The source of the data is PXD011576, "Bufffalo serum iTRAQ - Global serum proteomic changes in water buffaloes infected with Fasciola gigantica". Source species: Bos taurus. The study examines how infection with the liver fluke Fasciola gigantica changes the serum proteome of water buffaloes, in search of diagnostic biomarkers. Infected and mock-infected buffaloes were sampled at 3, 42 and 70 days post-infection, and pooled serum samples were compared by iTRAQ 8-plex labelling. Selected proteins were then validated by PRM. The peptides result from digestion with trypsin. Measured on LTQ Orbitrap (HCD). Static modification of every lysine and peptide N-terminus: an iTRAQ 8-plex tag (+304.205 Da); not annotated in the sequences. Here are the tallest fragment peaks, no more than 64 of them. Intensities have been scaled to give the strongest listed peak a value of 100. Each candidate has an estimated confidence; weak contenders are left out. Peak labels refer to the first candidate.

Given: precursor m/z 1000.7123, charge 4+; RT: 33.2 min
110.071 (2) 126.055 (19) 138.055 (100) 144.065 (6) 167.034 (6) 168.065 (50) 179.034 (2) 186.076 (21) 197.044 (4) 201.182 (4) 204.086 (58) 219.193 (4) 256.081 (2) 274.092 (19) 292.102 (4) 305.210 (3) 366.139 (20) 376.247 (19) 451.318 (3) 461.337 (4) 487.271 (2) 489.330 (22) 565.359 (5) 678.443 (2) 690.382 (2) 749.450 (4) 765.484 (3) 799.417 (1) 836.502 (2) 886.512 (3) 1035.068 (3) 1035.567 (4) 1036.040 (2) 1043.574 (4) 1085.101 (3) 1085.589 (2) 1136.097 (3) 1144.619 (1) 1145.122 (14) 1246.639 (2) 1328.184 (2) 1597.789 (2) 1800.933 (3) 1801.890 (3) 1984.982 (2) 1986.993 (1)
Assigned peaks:
mz,ion
451.318,y1 +K
565.359,y2 +N
678.443,y3 +I
765.484,y4 +S
836.502,y5 +A
799.417,y11++
376.247,b1 +A
489.330,b2 +I
749.450,b4 +PY
886.512,b5 +H
487.271,b6++ +S
461.337,a2
138.055,HexNAc fragment
144.065,HexNAc fragment
168.065,HexNAc-2H2O
186.076,HexNAc-H2O
204.086,HexNAc
274.092,NeuAc-H2O
292.102,NeuAc
366.139,HexHexNAc
1043.574,Y0++
1145.122,Y1++
1246.639,Y2++
110.071,imm. H
305.210,intact tag
Proposed peptides:
#1 AIPYHSYN[+1913.6770]ASINK | 0.90
PTMs: an N-glycan of composition HexNAc4Hex5NeuAc1 on N8 | Theoretical neutral mass: 3998.8239 Da | Mass error: -0.9 ppm | Bond coverage: 10 of 12 | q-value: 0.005 | Observed mass: 3998.820 Da